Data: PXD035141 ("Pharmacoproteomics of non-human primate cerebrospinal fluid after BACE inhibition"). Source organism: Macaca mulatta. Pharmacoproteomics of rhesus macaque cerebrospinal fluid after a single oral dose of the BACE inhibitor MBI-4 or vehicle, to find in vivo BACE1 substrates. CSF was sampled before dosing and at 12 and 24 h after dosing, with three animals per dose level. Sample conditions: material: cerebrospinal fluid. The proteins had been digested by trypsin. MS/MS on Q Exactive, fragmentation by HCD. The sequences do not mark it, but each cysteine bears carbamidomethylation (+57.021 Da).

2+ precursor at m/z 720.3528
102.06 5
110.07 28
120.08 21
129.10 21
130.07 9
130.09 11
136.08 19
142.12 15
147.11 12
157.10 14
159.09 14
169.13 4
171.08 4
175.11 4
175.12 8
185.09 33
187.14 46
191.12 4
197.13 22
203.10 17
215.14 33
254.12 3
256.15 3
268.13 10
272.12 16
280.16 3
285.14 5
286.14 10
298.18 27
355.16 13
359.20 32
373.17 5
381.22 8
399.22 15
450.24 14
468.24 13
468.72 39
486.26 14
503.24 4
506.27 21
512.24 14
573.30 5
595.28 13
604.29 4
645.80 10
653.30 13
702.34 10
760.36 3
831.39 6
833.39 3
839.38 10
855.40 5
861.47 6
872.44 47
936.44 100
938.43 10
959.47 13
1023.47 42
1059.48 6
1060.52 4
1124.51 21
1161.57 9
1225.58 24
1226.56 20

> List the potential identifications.
ITTTSPWM[Oxidation]FPSR, 99%

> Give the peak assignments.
{"936.44": "y7", "872.44": "y7-64", "187.14": "a2", "1023.47": "y8", "468.72": "y7(2+)", "215.14": "b2", "185.09": "int. SP", "359.20": "y3", "298.18": "b3-18", "1225.58": "y10", "197.13": "b2-18", "506.27": "y4", "1124.51": "y9", "120.08": "F immonium", "203.10": "int. TT", "399.22": "b4-18", "512.24": "y8(2+)", "159.09": "W immonium", "486.26": "b5-18", "157.10": "int. SP-28", "653.30": "y5", "959.47": "y8-64", "268.13": "int. TSP-18", "839.38": "y6", "286.14": "int. TSP", "1161.57": "y10-64", "175.12": "y1", "1060.52": "y9-64", "503.24": "y8-18(2+)", "175.11": "int. TT-28"}

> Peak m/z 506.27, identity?
Assignment for m/z 506.27: y4, i.e. the last 4 residues (FPSR), charge 1+.